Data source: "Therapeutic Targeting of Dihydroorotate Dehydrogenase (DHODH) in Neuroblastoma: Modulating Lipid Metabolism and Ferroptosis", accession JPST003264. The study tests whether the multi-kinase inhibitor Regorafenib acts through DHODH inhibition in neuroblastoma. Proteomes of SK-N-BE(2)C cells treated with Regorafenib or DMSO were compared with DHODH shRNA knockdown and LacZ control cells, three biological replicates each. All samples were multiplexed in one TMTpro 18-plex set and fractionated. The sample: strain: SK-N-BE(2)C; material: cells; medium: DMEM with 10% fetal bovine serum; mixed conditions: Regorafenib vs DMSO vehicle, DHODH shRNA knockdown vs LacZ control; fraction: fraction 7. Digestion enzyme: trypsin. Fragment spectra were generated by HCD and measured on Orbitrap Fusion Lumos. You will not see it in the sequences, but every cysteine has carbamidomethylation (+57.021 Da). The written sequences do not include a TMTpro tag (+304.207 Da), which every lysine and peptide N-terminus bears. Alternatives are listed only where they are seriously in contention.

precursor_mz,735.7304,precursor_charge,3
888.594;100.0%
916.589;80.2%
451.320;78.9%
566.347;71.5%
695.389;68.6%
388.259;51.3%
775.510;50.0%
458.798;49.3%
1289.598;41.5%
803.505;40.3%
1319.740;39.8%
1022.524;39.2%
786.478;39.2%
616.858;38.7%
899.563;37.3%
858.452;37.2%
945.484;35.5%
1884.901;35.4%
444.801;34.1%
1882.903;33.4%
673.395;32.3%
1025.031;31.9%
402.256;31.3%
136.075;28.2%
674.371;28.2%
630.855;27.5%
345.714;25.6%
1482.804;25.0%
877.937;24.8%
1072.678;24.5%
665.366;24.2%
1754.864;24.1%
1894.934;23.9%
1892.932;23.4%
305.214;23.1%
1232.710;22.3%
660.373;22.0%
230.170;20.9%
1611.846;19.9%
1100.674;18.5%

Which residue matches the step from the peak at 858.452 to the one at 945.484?
That is a gap of 87.032, so it matches serine (S) (residue mass 87.032).

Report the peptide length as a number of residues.
13 residues in total.

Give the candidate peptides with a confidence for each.
1. RQTILPSCSYEDK	secure, 99%

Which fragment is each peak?
y(1) 451.320 | y(2) 566.347 | y(3) 695.389 | y(4) 858.452 | y(5) 945.484 | y(8) 1289.598 | b(3)^2 345.714 | b(4) 803.505 | b(4)^2 402.256 | b(5) 916.589 | b(5)^2 458.798 | b(7) 1100.674 | b(8)^2 630.855 | b(9)^2 674.371 | b(12) 1754.864 | b(12)^2 877.937 | b(3)-NH3 673.395 | b(4)-NH3 786.478 | b(5)-NH3 899.563 | b(9)-H2O^2 665.366 | a(4) 775.510 | a(5) 888.594 | a(7) 1072.678 | immonium Y 136.075 | whole tag 305.214

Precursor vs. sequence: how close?
Computed m/z 735.7325, giving -2.8 ppm error.

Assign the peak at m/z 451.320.
Ion y(1) is the peak at m/z 451.320: the last residue (K), charge 1+.

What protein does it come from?
GDNF family receptor alpha-2 (GFRA2, O00451), residues 234 to 246.

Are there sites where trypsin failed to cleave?
Yes: after R1 (1 in all).